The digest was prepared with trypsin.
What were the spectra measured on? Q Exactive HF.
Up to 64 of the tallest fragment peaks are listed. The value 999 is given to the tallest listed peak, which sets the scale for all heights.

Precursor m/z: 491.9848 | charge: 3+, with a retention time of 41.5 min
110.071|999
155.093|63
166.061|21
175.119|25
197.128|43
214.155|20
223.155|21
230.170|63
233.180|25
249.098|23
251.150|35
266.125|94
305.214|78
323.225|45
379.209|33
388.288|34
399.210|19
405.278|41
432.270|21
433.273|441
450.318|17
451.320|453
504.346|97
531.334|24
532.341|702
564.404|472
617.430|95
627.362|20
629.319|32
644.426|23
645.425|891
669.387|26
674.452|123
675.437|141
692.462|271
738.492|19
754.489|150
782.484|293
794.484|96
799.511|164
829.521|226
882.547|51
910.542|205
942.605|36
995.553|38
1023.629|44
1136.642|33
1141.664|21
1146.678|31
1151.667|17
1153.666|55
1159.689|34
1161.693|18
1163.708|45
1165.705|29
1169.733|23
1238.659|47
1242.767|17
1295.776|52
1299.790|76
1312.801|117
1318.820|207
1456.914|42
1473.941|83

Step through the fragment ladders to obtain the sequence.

The precursor m/z of 491.9848 at charge 3+ translates to a neutral mass of 1472.933 Da.

y series, C-terminal residue first, counted from water plus a proton (19.018):
y1 451.320: +432.302 = K(+304.21)
y2 564.404: +113.084 = L/I
y3 692.462: +128.058 = Q
y4 829.521: +137.059 = H
y5 942.605: +113.084 = L/I
Last y -> MH+ (whole peptide): 531.33 = a mass that would fit A + R, or L/I + N, or Q + V, after taking off the terminal +304.21

b ladder (N-terminus first), start = proton (1.007):
b1 433.273: +432.266 = Q with the terminal +304.21
b2 532.341: +99.068 = V
b3 645.425: +113.084 = L/I
b4 782.484: +137.059 = H
b5 910.542: +128.058 = Q
b6 1023.629: +113.087 = L/I
Delta (MH+ - H2O - last b): 432.30 = K(+304.21)

The peptide in the match is [TMTpro]-QVLHQLK[TMTpro], at 1472.932 Da by calculation. The masses do not tell L from I, so that choice is not read from the ladders.

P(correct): 0.99
Fragment assignments:
H immonium 110.07
b3 645.43
b2 532.34
y2 564.40
y1 451.32
b1 433.27
b4 782.48
y3 692.46
y4 829.52
b5 910.54
a4 754.49
y3-17 675.44
y3-18 674.45
a2 504.35
a3 617.43
int(HQ) 266.13
parent 1473.94
tag ion 305.21
a5 882.55
b6 1023.63
a1 405.28
y5 942.61
int(LH) 251.15
int(LHQ) 379.21
int(LH-28) 223.16